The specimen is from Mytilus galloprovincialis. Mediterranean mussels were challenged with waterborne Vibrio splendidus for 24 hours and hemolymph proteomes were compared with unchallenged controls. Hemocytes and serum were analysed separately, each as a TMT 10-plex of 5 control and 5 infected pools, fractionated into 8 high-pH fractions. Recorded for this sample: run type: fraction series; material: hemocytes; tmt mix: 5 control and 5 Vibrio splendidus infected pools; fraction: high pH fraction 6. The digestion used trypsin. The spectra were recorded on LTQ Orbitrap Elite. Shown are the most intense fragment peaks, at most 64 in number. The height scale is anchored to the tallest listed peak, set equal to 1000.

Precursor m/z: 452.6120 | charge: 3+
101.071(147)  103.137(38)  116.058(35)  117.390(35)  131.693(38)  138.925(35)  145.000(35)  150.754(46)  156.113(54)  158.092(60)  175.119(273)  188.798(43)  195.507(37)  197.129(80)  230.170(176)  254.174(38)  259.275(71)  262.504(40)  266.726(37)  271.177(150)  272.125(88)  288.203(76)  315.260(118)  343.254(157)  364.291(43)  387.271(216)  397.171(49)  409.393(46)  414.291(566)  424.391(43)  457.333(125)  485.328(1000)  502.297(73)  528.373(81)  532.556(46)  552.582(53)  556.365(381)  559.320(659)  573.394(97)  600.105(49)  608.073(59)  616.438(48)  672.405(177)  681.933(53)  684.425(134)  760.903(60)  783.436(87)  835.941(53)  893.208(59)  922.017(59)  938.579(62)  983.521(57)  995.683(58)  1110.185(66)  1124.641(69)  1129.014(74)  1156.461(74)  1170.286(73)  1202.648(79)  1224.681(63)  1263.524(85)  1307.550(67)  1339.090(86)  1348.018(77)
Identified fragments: 175.119 y1 +R | 288.203 y2 +L | 387.271 y3 +V | 502.297 y4 +D | 559.320 y5 +G | 672.405 y6 +L | 343.254 b1 +[+229.1629]-I | 414.291 b2 +A | 485.328 b3 +A | 556.365 b4 +A | 684.425 b5 +Q | 158.092 y1-17 | 271.177 y2-17 | 783.436 y7-17 | 315.260 a1 | 457.333 a3 | 528.373 a4 | 272.125 internal GDV | 101.071 imm Q | 230.170 whole tag
Leading candidate: [+229.1629]-IAAAQLGDVLR - 0.99
Mods: a TMT 6/10/11-plex tag on the N-terminus; Chemical formula: C57[13C]4H107N16[15N]O17; Mass error: +0.5 ppm; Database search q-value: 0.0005; Precursor neutral mass: 1354.814 Da